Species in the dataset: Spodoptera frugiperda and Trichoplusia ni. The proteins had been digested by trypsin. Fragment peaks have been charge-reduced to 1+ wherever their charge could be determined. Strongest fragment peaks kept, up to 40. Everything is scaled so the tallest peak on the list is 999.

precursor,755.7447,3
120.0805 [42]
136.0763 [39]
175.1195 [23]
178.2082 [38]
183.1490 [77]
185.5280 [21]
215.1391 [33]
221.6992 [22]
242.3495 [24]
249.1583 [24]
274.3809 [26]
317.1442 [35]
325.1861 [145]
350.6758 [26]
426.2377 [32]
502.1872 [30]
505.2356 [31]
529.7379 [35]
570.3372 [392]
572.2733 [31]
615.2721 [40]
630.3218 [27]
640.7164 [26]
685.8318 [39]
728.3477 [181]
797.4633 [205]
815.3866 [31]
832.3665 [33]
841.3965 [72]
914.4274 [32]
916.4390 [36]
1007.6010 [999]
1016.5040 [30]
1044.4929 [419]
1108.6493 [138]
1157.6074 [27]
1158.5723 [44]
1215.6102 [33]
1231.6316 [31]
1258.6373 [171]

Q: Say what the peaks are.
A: y1 175.1195, y5 570.3372, y7 797.4633, y9 1007.6010, y10 1108.6493, b4 502.1872, b5 615.2721, b6 728.3477, b7 815.3866, b8 916.4390, b9 1044.4929, b11 1258.6373, a9 1016.5040, int IT 215.1391, int STQ 317.1442, int PIN 325.1861, int TPIN 426.2377

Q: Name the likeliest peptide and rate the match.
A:
1. DDRDLISTQITPINIPINAR - confident, 99%

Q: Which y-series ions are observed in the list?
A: y1, y5, y7, y9 and y10.